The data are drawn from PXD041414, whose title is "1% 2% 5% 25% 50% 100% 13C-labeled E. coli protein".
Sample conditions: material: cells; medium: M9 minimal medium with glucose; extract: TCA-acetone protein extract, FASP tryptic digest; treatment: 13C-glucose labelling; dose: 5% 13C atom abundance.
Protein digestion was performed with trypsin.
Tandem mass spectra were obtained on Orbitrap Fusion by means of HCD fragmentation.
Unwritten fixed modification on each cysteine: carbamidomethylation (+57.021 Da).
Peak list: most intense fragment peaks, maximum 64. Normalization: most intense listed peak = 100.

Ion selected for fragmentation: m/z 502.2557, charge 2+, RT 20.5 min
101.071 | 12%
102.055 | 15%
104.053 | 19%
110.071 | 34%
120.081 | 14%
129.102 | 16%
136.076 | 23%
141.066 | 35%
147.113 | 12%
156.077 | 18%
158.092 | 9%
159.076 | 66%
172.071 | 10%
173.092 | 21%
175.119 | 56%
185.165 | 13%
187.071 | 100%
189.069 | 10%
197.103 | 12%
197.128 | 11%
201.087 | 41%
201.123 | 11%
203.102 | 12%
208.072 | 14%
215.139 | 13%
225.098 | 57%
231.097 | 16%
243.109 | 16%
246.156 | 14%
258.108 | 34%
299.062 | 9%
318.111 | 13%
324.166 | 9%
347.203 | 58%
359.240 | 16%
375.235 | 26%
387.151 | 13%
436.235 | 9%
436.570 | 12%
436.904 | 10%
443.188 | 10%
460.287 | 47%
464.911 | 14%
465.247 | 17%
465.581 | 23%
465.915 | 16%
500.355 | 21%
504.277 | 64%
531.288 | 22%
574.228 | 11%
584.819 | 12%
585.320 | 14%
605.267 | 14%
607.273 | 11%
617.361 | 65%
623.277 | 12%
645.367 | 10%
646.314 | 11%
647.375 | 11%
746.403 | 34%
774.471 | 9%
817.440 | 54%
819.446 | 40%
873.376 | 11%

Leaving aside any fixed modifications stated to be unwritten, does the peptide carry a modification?
Modifications to report: none.

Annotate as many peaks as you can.
187.071 -> b2, 159.076 -> a2, 617.361 -> y5, 504.277 -> y4, 175.119 -> y1, 817.440 -> y7, 746.403 -> y6, 258.108 -> b3, 375.235 -> y3, 102.055 -> imm. E, 387.151 -> b4, 158.092 -> y1-NH3

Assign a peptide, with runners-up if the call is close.
* GEAEIESIR (99%)

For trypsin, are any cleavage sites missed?
No.

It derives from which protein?
Glutathione/L-cysteine transport system ATP-binding/permease protein CydD (cydD, P29018), residues 221 to 229.

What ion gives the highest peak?
m/z 187.071 is labelled b2, which refers to the first 2 residues (GE), charge 1+.